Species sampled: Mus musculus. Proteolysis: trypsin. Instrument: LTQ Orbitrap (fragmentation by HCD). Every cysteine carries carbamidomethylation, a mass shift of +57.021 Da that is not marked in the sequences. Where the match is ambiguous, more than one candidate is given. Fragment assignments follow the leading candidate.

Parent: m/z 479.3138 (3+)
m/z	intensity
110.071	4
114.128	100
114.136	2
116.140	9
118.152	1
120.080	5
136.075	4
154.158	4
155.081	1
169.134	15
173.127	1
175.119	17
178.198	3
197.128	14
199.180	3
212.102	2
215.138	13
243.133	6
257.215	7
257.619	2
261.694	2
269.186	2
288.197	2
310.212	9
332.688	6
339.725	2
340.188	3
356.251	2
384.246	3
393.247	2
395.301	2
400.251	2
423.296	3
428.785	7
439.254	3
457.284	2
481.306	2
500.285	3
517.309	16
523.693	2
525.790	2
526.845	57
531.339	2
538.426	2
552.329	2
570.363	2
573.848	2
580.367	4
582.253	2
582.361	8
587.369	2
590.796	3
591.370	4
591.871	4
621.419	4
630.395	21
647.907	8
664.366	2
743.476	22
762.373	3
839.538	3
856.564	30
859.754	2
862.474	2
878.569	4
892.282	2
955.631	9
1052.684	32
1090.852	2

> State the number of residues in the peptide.
A total of 12 residues.

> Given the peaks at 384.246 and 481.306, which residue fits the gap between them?
Observed difference: 97.060. Matching residue: proline (P). Residue mass: 97.053.

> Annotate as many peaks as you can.
175.119 (y1), 517.309 (y4), 630.395 (y5), 743.476 (y6), 856.564 (y7), 428.785 (y7++), 955.631 (y8), 1052.684 (y9), 526.845 (y9++), 591.370 (y10++), 647.907 (y11++), 384.246 (b3), 481.306 (b4), 580.367 (b5), 500.285 (y4-NH3), 839.538 (y7-NH3), 582.361 (y10-H2O++), 114.128 (a1), 356.251 (a3), 169.134 (internal-PV-CO), 197.128 (internal-PV), 215.138 (internal-LE-CO), 243.133 (internal-LE), 310.212 (internal-PVL), 340.188 (internal-LEP), 423.296 (internal-PVLL), 439.254 (internal-LEPV), 591.871 (y10++ isotope)

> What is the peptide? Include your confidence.
- (me2)-LLEPVLLLGK(me2)ER: 0.90